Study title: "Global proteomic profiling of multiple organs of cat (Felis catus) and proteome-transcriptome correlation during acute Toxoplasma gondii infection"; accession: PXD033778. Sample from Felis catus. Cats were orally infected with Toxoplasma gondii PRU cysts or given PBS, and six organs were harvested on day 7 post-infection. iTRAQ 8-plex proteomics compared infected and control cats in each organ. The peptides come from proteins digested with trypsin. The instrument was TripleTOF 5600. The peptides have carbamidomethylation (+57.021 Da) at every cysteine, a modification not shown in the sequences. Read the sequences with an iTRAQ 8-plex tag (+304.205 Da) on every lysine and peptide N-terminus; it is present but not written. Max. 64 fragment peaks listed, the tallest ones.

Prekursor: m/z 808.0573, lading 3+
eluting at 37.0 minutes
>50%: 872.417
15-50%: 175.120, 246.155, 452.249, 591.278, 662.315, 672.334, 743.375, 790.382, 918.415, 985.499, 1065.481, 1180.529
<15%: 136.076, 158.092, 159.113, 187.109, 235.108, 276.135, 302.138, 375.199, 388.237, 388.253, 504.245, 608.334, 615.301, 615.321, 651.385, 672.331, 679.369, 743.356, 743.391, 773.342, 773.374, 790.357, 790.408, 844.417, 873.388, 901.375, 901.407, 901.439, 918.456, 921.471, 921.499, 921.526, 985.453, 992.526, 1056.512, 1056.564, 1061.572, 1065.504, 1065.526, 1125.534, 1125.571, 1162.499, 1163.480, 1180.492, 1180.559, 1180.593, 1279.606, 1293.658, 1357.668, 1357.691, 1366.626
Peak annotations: y1 +R 175.120, y2 +A 246.155, y3 +E 375.199, y4 +E 504.245, y5 +S 591.278, y6 +A 662.315, y9 +FQQ 1065.504, y10 +D 1180.529, y11 +V 1279.606, y12 +S 1366.626, b1 +M[+15.9949] 452.249, b2 +Y 615.321, b3 +G 672.334, b4 +A 743.375, b5 +E 872.417, b6 +L 985.499, b10 1357.668, y1-NH3 158.092, y7-NH3 773.342, y8-NH3 901.407, y10-H2O 1162.499, b3-CH4SO 608.334, b6-CH4SO 921.499, b8-H2O 1125.571, a5 844.417, internal SV-CO 159.113, internal SV 187.109, internal FQ 276.135, internal SVD 302.138, Imm-Y 136.076
Peptide matches: {"M[+15.9949]YGAELASVDFQQASEEAR": 0.99}
Calculated mass: 2421.1425 Da
Precursor error: +3.1 ppm
From protein: Serpin domain-containing protein (SERPINB1, A0ABI7ZJH1)
Neutral mass: 2421.150 Da